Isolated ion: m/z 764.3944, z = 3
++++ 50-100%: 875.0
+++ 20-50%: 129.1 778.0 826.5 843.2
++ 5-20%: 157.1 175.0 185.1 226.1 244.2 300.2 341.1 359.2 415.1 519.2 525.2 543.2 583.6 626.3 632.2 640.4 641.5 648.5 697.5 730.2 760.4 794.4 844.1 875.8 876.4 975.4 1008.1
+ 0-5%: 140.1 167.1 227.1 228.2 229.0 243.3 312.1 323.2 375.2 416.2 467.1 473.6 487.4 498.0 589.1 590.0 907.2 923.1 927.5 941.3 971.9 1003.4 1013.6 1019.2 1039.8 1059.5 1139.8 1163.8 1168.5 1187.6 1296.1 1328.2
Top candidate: ALDDKPPPPPPPVGNRPSM(+15.99)HR
Confidence: 99%
Formula: C100H159N31O29S | Theoretical neutral mass: 2290.1641 Da | Mass error: -1.2 ppm | Cleavages seen: 9 of 20 | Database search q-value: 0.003 | Protein: WAS/WASL-interacting protein family member 1 (Wipf1, Q8K1I7) | Position in protein: 251-271 | Species: Mus musculus | Measured neutral mass: 2290.161 Da
Annotation:
| m/z | ion |
|---|---|
| 157.1 | a2+ or y1-H2O+ |
| 167.1 | b2-H2O+ |
| 175.0 | y1+ |
| 185.1 | b2+ |
| 300.2 | b3+ |
| 312.1 | y2+ |
| 415.1 | b4+ |
| 416.2 | b4+ M+1 |
| 519.2 | y14+++ |
| 525.2 | b5-H2O+ |
| 543.2 | b5+ |
| 583.6 | y10++ or y16+++ |
| 632.2 | y11++ |
| 640.4 | b6+ |
| 641.5 | b6+ M+1 |
| 778.0 | y14++ |
| 826.5 | y15++ |
| 875.0 | y16++ |

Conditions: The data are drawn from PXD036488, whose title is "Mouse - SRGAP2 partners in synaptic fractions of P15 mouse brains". Species: Mus musculus. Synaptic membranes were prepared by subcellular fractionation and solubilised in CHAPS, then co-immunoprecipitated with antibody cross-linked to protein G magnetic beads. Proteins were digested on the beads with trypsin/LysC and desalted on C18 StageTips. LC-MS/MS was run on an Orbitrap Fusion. Sample details: strain: Swiss; material: brain synaptic membrane fraction; time: postnatal day 15; extract: co-immunoprecipitation, on-bead tryptic digest. Proteins were proteolysed with trypsin. Mass spectrometer Orbitrap Fusion, fragmentation HCD. Fragment masses are of low resolution, good to about 0.5 m/z.